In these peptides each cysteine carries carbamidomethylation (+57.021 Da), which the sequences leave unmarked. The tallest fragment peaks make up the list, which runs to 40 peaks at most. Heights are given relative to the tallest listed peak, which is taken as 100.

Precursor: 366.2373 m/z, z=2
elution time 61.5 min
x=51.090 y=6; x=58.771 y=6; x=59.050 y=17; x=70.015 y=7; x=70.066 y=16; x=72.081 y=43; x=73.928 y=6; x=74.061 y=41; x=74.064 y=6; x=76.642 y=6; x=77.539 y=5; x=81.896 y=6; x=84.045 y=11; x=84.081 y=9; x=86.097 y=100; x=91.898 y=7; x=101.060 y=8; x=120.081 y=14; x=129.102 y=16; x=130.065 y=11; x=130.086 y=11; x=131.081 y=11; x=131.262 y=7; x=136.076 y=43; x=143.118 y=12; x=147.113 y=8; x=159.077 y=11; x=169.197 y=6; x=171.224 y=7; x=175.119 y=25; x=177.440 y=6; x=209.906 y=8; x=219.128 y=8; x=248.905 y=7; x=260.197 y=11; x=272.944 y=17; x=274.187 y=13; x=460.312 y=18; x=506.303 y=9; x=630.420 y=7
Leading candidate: TGLSLIK
Confidence: very strong
Other candidates: none in contention
Mods: none
Chemical formula: C33H62N8O10
Calculated monoisotopic mass: 730.4589 Da
Error: +1.6 ppm
Share of listed intensity explained: 41%
Source protein: DUF1343 domain-containing protein (BATR1942_19465, A0ABM5M3P3)
Position in protein: 347-353
What each peak is:
74.061,a1
84.081,K-NH3 immonium
86.097,L/I immonium
129.102,y1-H2O
130.086,y1-NH3
131.081,a2
147.113,y1
159.077,b2
260.197,y2
460.312,y4
630.420,y6

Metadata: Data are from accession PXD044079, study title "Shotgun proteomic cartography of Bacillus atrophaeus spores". The sample was prepared from Bacillus atrophaeus ATCC 9372. Experimental condition: strain: ATCC 9372; material: spores; extract: SDS-PAGE single band, trypsin digest. Digested with trypsin. Instrument used: Q Exactive HF.